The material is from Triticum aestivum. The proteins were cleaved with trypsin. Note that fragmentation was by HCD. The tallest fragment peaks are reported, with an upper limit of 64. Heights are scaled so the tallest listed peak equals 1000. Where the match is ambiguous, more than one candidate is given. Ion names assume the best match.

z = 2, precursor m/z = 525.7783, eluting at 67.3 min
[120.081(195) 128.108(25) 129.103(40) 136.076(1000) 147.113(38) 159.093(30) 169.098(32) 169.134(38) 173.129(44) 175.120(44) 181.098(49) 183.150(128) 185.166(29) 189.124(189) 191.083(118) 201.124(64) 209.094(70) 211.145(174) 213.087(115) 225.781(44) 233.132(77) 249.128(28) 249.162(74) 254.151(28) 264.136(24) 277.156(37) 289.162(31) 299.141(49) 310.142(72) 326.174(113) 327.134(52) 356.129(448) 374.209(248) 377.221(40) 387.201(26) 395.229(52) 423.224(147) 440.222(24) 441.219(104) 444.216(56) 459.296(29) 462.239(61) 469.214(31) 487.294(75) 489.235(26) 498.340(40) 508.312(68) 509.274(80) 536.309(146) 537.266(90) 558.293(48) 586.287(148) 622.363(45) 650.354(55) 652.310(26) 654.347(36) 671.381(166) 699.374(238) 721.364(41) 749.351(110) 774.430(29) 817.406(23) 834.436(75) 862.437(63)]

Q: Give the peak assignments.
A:
  136.076 imm Y
  374.209 internal PLY
  699.374 b6
  189.124 y2
  211.145 b2
  671.381 a6
  586.287 internal PDPLY
  423.224 b4
  536.309 b5
  183.150 a2
  326.174 b3
  749.351 internal PDPLYY
  310.142 internal PDP
  508.312 a5
  862.437 b7
  650.354 internal PLYYI
  395.229 a4
  489.235 internal DPLY
  440.222 internal LYY

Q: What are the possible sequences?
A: LPDPLYYIG
How sure: confident, 98%

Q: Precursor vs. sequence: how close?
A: The m/z should be 525.7790 in theory, so the error is -1.2 ppm.

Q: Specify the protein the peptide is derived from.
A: Acid phosphatase (LOC123150066, A0A3B6U5R3), residues 272 to 280.

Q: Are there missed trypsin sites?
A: No missed cleavages.